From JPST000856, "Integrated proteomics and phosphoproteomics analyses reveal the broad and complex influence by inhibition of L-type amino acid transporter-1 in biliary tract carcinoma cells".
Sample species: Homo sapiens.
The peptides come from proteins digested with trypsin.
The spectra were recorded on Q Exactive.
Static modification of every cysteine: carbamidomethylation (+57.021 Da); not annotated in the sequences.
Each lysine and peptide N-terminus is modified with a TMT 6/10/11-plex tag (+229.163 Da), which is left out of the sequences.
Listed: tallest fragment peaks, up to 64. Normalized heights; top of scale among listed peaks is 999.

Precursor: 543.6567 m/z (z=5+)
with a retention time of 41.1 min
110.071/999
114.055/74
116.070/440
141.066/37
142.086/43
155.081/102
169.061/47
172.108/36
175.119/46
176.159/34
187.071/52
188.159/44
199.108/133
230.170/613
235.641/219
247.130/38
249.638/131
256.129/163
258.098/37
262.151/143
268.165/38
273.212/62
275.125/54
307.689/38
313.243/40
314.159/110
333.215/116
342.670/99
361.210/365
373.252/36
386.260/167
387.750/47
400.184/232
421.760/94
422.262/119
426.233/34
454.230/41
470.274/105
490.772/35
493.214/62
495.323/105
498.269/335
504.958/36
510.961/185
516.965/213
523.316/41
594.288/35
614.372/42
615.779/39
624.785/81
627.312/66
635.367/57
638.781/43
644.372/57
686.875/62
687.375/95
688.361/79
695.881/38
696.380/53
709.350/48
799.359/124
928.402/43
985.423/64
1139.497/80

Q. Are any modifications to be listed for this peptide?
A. Yes. To report: phosphorylation on T20.

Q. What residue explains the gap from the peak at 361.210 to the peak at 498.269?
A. Difference 137.059, in line with histidine (H) (residue mass 137.059).

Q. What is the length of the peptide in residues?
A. The peptide is 21 residues long.

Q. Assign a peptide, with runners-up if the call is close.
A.
* MHEGDEGPGHHHKPGLGEGT(+79.97)P (near certain, 99%)

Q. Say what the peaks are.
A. y1 = 116.070; b1 = 361.210; b2 = 498.269; b2++ = 249.638; b3 = 627.312; b3++ = 314.159; b4++ = 342.670; b5 = 799.359; b5++ = 400.184; b6 = 928.402; b7 = 985.423; b7++ = 493.214; b9 = 1139.497; b10++ = 638.781; y2-H3PO4 = 199.108; y3-H3PO4 = 256.129; y8-H3PO4 = 709.350; a1 = 333.215; a2 = 470.274; internal GP = 155.081; internal EG-H2O = 169.061; internal EG = 187.071; internal HH-CO = 247.130; internal PGL = 268.165; internal HH = 275.125; internal PGLGE = 454.230; internal HK = 495.323; Imm-H = 110.071; cleaved tag = 230.170

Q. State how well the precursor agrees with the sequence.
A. Error in ppm: -0.1 (calculated m/z 543.6568).

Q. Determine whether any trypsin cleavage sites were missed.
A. None present.

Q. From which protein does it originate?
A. Protein S100-A9 (S100A9, P06702), residues 94 to 114.

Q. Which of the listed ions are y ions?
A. y1.